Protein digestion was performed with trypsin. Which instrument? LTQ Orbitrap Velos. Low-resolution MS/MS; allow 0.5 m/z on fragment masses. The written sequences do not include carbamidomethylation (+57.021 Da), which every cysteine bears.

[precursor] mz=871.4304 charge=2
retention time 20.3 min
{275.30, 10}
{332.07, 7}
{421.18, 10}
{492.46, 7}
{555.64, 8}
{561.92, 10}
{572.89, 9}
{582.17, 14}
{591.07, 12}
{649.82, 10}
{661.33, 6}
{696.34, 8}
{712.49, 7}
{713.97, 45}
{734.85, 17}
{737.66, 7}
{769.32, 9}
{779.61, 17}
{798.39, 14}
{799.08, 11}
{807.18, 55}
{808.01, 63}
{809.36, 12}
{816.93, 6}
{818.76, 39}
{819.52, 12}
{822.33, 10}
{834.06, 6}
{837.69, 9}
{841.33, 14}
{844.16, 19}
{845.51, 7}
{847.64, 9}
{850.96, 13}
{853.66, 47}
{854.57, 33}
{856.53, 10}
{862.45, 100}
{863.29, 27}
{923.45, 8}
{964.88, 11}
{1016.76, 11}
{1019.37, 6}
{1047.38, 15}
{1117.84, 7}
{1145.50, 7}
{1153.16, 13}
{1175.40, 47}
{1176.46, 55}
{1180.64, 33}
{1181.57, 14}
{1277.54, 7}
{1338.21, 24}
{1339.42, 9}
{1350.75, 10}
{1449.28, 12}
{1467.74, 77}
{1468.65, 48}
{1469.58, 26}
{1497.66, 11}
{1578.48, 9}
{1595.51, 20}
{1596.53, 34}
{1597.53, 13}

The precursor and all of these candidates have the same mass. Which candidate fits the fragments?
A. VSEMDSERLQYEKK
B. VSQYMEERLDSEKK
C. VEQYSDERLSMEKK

A, peptide VSEMDSERLQYEKK. b and y ion matches: 14 for A, 7 for B and 7 for C.

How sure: very high
Peak labels:
275.30 → y2
561.92 → b5
591.07 → y9²⁺
713.97 → y11²⁺
769.32 → y12-H2O²⁺
798.39 → b13²⁺
808.01 → y6
862.45 → prec-H2O²⁺
1019.37 → a9
1047.38 → b9
1175.40 → b10
1180.64 → y9
1181.57 → y9+i
1277.54 → y10-H2O
1467.74 → b12
1468.65 → b12+i
1578.48 → b13-NH3
1595.51 → b13